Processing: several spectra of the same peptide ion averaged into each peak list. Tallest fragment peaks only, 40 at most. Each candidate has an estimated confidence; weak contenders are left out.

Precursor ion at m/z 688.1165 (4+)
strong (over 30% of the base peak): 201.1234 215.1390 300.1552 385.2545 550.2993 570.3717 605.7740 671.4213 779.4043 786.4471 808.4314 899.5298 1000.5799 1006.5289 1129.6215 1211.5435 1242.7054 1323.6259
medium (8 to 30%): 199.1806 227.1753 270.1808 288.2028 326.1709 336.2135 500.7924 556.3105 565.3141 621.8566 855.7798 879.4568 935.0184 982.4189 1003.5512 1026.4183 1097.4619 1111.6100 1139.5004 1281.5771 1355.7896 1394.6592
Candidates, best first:
1. LADLMEAHAEELALLETLDTGKPIR (almost certain, 99%)
PTMs: none | Matched intensity: 72% | Source protein: NADP/NAD-dependent aldehyde dehydrogenase PuuC (puuC, P23883) | Species: Escherichia coli
Peaks accounted for: [(199.1806, "int LL-CO"), (215.1390, "int TL"), (227.1753, "int LL"), (288.2028, "y2"), (300.1552, "b3"), (336.2135, "y6 2+"), (385.2545, "y3"), (500.7924, "y9 2+"), (556.3105, "y10-H2O 2+"), (565.3141, "y10 2+"), (570.3717, "y5"), (605.7740, "b11 2+"), (621.8566, "y11 2+"), (671.4213, "y6"), (786.4471, "y7"), (855.7798, "y23 3+"), (879.4568, "y24 3+"), (899.5298, "y8"), (935.0184, "y17 2+"), (1000.5799, "y9"), (1003.5512, "y18 2+"), (1111.6100, "y10-H2O"), (1129.6215, "y10"), (1242.7054, "y11"), (1323.6259, "b12"), (1355.7896, "y12"), (1394.6592, "b13")]

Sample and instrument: Sampled organism(s): Escherichia coli. Tandem mass spectra were obtained by HCD.